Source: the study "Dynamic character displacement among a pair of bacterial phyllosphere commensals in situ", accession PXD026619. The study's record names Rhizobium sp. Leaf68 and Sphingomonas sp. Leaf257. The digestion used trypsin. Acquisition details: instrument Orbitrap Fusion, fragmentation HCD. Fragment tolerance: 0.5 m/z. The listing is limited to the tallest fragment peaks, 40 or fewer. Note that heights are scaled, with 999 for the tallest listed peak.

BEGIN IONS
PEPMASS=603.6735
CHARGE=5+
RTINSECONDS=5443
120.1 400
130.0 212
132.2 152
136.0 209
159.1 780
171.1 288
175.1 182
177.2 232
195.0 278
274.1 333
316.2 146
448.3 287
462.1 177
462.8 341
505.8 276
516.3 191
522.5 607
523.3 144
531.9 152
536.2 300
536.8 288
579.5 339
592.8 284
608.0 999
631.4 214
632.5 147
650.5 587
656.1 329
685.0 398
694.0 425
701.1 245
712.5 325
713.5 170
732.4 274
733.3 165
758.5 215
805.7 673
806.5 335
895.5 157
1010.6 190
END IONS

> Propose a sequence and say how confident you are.
GHYDHEQGFLDSLDWGFDYTDNKVR
Posterior probability: 0.99
Competing matches: none close

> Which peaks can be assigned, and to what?
608.0 is y10^2+ | 159.1 is W immonium | 650.5 is b11^2+ | 694.0 is b12^2+ | 120.1 is F immonium | 462.8 is b8^2+ or b12^3+ | 579.5 is y9^2+ | 274.1 is y2 | 536.2 is b9^2+ | 448.3 is y7^2+ | 592.8 is b10^2+ | 195.0 is b2 | 505.8 is y8^2+ or y12^3+ | 732.4 is y6 | 701.1 is y11^2+ | 177.2 is b2-H2O | 758.5 is y12^2+ | 631.4 is y5 | 136.0 is Y immonium | 516.3 is y4 | 1010.6 is y8 | 175.1 is y1 | 733.3 is y6 isotope | 895.5 is y7 | 316.2 is y5^2+